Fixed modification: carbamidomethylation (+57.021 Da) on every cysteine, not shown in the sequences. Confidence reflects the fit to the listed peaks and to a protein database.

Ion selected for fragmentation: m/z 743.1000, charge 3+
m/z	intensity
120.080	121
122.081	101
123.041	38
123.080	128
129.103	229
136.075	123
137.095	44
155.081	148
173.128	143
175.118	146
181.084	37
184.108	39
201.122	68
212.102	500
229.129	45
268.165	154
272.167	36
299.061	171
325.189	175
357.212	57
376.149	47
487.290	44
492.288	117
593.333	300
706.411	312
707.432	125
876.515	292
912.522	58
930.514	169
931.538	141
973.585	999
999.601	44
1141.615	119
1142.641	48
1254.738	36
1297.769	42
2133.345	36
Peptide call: LKDPYITVPNLPGILTGFIR
Confidence: probable
Not ruled out: none
Modifications: none | Elemental formula: C106H171N25O27 | Theoretical neutral mass: 2226.2776 Da | Mass error: +0.2 ppm | Bonds covered: 9 of 19 | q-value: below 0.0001 | Neutral mass: 2226.278 Da
Interpreted peaks:
120.080,immonium F
136.075,immonium Y
155.081,int. PG
173.128,int. TV-28
175.118,y1
184.108,int. PN-28
201.122,int. TV
212.102,int. PN
268.165,int. LPG
357.212,b3
376.149,int. DPY
487.290,y9^2+
492.288,y4
593.333,y5
706.411,y6
876.515,y8
912.522,b8-18
930.514,b8
973.585,y9
1141.615,b10
1297.769,y12

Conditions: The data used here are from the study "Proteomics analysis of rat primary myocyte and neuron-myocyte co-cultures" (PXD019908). In terms of species, the sample is from Rattus norvegicus. The study asks how sympathetic neurons affect cardiomyocyte network dynamics and conduction, using neonatal rat cardiomyocyte monocultures and sympathetic stellate neuron–cardiomyocyte co-cultures. Label-free proteomics compared co-cultures with myocyte monocultures. Only the co-culture runs are in this set. The proteins were cleaved with trypsin. These spectra were measured on Q Exactive.